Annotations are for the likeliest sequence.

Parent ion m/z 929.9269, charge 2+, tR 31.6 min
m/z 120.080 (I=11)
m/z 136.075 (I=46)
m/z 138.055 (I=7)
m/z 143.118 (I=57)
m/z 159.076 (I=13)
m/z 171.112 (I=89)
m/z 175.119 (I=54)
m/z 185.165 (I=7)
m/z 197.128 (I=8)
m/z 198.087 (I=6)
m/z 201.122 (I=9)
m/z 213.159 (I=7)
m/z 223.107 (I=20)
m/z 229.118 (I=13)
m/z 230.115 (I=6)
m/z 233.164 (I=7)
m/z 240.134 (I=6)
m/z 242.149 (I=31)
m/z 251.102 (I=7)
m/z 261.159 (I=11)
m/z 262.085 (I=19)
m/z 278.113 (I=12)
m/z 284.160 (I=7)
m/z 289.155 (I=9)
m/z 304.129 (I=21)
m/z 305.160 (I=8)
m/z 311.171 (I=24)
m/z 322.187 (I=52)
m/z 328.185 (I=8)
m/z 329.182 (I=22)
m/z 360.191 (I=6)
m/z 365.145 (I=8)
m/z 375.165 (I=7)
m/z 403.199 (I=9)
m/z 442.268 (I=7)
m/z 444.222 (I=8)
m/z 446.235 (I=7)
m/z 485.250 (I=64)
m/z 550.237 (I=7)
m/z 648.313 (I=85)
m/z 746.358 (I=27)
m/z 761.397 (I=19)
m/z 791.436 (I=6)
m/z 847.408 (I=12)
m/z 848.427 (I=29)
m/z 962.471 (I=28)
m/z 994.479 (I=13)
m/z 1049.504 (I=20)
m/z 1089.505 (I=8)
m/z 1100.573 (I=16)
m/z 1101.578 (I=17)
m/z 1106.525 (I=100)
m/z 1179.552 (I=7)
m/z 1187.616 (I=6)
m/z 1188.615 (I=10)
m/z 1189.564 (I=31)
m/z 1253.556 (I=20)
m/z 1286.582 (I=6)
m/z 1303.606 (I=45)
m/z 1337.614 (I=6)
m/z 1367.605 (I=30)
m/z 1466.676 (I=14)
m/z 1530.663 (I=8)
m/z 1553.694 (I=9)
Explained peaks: 175.119 y1; 322.187 y2; 485.250 y3; 648.313 y4; 761.397 y5; 848.427 y6; 962.471 y7; 1049.504 y8; 1106.525 y9; 1253.556 y10; 1367.605 y11; 1530.663 y12; 171.112 b2; 242.149 b3; 329.182 b4; 305.160 y2-NH3; 1089.505 y9-NH3; 1189.564 y10-CH4SO; 1303.606 y11-CH4SO; 1466.676 y12-CH4SO; 1553.694 y13-CH4SO; 311.171 b4-H2O; 143.118 a2; 159.076 int. AS; 201.122 int. SI; 223.107 int. SY-CO; 251.102 int. SY; 262.085 int. NM[+15.9949]; 278.113 int. YN; 365.145 int. SYN; 120.080 immonium F; 136.075 immonium Y
Peptide candidates:
1. AVASYNM[+15.9949]GSNSIYYFR - very strong
Chemical formula: C83H119N21O26S
Mass error: +2.0 ppm
Share of listed intensity explained: 77%
Order not fixed by the main ion series: A1-V2

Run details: Sampled organism(s): Homo sapiens. Recorded for this sample: material: urine; clinical group: healthy; extract: protein fraction (ultrafiltration retentate, digested); fraction: fraction 3-5; method: LC-MS/MS, Q Exactive. How were the ions fragmented? By HCD.